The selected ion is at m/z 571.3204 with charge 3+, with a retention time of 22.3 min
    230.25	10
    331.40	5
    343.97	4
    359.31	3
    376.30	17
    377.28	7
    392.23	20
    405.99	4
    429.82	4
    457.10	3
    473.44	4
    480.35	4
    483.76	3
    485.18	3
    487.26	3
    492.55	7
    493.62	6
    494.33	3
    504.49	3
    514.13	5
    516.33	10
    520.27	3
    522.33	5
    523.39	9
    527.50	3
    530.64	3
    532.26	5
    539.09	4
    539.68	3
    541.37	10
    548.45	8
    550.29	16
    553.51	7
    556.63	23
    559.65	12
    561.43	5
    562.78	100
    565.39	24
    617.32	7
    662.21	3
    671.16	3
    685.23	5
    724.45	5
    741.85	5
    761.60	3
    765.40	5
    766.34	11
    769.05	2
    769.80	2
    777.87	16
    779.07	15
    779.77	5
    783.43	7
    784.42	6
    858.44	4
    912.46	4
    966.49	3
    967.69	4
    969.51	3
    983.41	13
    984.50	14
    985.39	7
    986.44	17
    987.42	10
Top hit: (tmt)-TERHTPGSPSGK(tmt)
Estimated confidence: 90%
Source protein: Ankyrin-2 (Ank2, Q8C8R3)
Observed mass: 1710.939 Da
Fragment matches: 565.39 [parent-H2O+++], 376.30 [y1+], 617.32 [y4+], 429.82 [y7++], 480.35 [y8++], 858.44 [y7+], 520.27 [y3+]

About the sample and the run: This one is from Mus musculus. The peptides result from digestion with trypsin. Instrument: Orbitrap Eclipse, CID. Fragments were measured at unit resolution, so match them within 0.5 m/z.